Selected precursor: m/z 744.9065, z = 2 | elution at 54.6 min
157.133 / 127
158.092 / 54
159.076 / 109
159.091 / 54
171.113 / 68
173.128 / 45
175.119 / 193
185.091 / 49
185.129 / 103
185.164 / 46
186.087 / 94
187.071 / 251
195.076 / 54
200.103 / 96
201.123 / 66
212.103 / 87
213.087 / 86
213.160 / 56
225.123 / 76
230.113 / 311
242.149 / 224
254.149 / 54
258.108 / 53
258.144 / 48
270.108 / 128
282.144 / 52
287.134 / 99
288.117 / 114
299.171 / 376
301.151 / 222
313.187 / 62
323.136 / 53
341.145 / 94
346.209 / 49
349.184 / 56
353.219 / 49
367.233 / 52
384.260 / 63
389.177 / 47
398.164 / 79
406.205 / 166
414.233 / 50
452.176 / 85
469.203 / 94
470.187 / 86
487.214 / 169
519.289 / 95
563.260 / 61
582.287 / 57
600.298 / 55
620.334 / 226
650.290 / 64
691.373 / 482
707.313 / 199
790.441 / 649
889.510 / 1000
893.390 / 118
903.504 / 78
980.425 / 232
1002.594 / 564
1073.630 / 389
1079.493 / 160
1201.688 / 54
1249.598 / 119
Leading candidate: GETQALVVSTLGSAR (prob. 99%)
Calculated mass: 1487.7944 Da
Bond coverage: 8 of 14
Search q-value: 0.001
Measured neutral mass: 1487.798 Da
Order taken from the database: G1-E2, S9-A14
Fragment matches:
157.133 / 127 (int(AL-CO))
158.092 / 54 (y(1)-NH3)
159.076 / 109 (a(2))
159.091 / 54 (none)
171.113 / 68 (int(LG))
173.128 / 45 (none)
175.119 / 193 (y(1))
185.091 / 49 (none)
185.129 / 103 (int(AL))
185.164 / 46 (int(LV-CO))
186.087 / 94 (none)
187.071 / 251 (b(2))
195.076 / 54 (none)
200.103 / 96 (int(QA))
201.123 / 66 (none)
212.103 / 87 (int(TQ-H2O))
213.087 / 86 (none)
213.160 / 56 (int(LV))
225.123 / 76 (none)
230.113 / 311 (int(TQ))
242.149 / 224 (none)
254.149 / 54 (none)
258.108 / 53 (none)
258.144 / 48 (int(LGS))
270.108 / 128 (b(3)-H2O)
282.144 / 52 (none)
287.134 / 99 (none)
288.117 / 114 (b(3))
299.171 / 376 (none)
301.151 / 222 (int(TQA))
313.187 / 62 (int(QAL))
323.136 / 53 (none)
341.145 / 94 (none)
346.209 / 49 (none)
349.184 / 56 (none)
353.219 / 49 (none)
367.233 / 52 (none)
384.260 / 63 (none)
389.177 / 47 (none)
398.164 / 79 (b(4)-H2O)
406.205 / 166 (none)
414.233 / 50 (int(TQAL))
452.176 / 85 (none)
469.203 / 94 (b(5)-H2O)
470.187 / 86 (b(5)-NH3)
487.214 / 169 (b(5))
519.289 / 95 (none)
563.260 / 61 (none)
582.287 / 57 (b(6)-H2O)
600.298 / 55 (b(6))
620.334 / 226 (none)
650.290 / 64 (none)
691.373 / 482 (y(7))
707.313 / 199 (none)
790.441 / 649 (y(8))
889.510 / 1000 (y(9))
893.390 / 118 (none)
903.504 / 78 (none)
980.425 / 232 (none)
1002.594 / 564 (y(10))
1073.630 / 389 (y(11))
1079.493 / 160 (none)
1201.688 / 54 (y(12))
1249.598 / 119 (none)

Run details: Recorded for this sample: organism: marine metagenome; setting: surface seawater, about 6 m depth, South Pacific Ocean. Digestion enzyme: trypsin. Mass spectrometer Q Exactive HF, fragmentation HCD.